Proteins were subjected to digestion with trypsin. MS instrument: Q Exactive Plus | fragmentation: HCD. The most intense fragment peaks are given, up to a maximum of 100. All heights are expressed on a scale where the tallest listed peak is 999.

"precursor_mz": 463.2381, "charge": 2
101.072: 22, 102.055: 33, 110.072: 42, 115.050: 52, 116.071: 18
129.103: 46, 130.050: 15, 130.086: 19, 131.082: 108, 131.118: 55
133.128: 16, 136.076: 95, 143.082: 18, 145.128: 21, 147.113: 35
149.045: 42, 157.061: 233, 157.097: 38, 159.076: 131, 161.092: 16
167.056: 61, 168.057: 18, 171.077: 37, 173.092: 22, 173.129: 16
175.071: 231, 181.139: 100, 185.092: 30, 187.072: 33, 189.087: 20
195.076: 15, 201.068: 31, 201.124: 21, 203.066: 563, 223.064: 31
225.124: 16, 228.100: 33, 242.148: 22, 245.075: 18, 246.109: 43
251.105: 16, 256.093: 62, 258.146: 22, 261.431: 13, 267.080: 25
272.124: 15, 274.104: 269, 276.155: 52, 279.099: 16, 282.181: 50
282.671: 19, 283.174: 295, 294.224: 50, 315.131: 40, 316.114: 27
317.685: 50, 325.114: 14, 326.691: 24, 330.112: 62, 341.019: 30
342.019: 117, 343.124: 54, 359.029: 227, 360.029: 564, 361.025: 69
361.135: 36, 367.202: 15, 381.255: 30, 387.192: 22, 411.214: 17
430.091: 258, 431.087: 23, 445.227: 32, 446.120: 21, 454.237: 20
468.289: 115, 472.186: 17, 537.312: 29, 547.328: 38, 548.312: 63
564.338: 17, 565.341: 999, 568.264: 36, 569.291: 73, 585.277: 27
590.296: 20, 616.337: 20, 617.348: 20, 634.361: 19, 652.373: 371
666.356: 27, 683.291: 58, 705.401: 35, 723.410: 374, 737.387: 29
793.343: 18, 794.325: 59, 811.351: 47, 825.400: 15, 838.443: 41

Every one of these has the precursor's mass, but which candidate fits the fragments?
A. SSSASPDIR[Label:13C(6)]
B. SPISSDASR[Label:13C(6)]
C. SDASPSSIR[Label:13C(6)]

Final answer: C, SDASPSSIR[Label:13C(6)]. Compare the matched b and y ions: 4 for A, 4 for B and 13 for C.

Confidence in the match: 99%
Peak labels: 131.082 [int AS-CO], 157.097 [int SP-CO], 159.076 [int AS], 173.129 [int SI-CO], 175.071 [a(2)], 181.139 [y(1)], 185.092 [int SP], 187.072 [int DA], 201.124 [int SI], 203.066 [b(2)], 246.109 [a(3)], 256.093 [b(3)-H2O], 272.124 [int SPS], 274.104 [b(3)], 283.174 [y(5)^2], 294.224 [y(2)], 317.685 [y(6)-H2O^2], 326.691 [y(6)^2], 343.124 [b(4)-H2O], 361.135 [b(4)], 381.255 [y(3)], 411.214 [y(8)-NH3^2], 454.237 [precursor-H2O^2], 468.289 [y(4)], 547.328 [y(5)-H2O], 548.312 [y(5)-NH3], 565.341 [y(5)], 634.361 [y(6)-H2O], 652.373 [y(6)], 705.401 [y(7)-H2O], 723.410 [y(7)], 838.443 [y(8)]